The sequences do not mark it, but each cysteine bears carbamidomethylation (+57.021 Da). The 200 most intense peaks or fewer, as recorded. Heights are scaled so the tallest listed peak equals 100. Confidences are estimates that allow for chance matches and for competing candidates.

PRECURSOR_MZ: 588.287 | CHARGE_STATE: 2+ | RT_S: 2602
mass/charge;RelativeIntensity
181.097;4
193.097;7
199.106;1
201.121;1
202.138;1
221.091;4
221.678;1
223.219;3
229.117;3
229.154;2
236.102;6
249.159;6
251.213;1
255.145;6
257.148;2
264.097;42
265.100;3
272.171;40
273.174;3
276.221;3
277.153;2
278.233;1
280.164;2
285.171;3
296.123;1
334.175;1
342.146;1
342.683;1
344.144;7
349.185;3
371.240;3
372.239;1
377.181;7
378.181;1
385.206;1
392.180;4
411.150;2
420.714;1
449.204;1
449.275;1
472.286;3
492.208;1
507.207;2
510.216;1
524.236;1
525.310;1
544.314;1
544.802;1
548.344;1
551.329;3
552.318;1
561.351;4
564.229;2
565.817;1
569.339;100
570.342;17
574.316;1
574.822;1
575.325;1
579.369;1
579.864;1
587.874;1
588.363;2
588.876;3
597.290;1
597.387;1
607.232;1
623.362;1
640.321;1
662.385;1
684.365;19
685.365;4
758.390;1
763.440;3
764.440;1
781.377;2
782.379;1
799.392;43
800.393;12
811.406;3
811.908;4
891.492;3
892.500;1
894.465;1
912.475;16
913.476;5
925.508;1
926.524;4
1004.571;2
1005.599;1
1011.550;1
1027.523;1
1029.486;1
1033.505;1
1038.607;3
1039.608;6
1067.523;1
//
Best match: [Carbamyl]-GYLDDPTVPR
Match probability: 99%
Formula: C51H78N14O18
Theoretical neutral mass: 1174.5619 Da
Source protein: Glucose-6-phosphate 1-dehydrogenase (G6PD, P11413)
Residues: 321-330
Measured neutral mass: 1174.559 Da
Order not fixed by the main ion series: G1-Y2, P9-R10
Annotated peaks: 181.097 (internal PT-H2O), 199.106 (internal PT), 201.121 (internal TV), 229.117 (internal LD), 236.102 (a2), 249.159 (internal YL-CO), 255.145 (y2-NH3), 264.097 (b2), 265.100 (b2 13C), 272.171 (y2), 273.174 (y2 13C), 277.153 (internal YL), 285.171 (y5²⁺), 334.175 (y6-NH3²⁺), 342.683 (y6²⁺), 344.144 (internal LDD), 349.185 (a3), 371.240 (y3), 377.181 (b3), 378.181 (b3 13C), 392.180 (internal YLD), 472.286 (y4), 492.208 (b4), 507.207 (internal YLDD), 551.329 (y5-H2O), 569.339 (y5), 570.342 (y5 13C), 607.232 (b5), 684.365 (y6), 685.365 (y6 13C), 781.377 (y7-H2O), 782.379 (y7-H2O 13C), 799.392 (y7), 800.393 (y7 13C), 894.465 (y8-H2O), 912.475 (y8), 913.476 (y8 13C)

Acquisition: The sample is from Homo sapiens. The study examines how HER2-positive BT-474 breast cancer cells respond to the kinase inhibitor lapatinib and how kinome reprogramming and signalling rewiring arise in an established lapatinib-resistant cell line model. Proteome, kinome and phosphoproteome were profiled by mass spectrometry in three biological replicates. Digestion was done with trypsin. MS/MS fragmentation: HCD.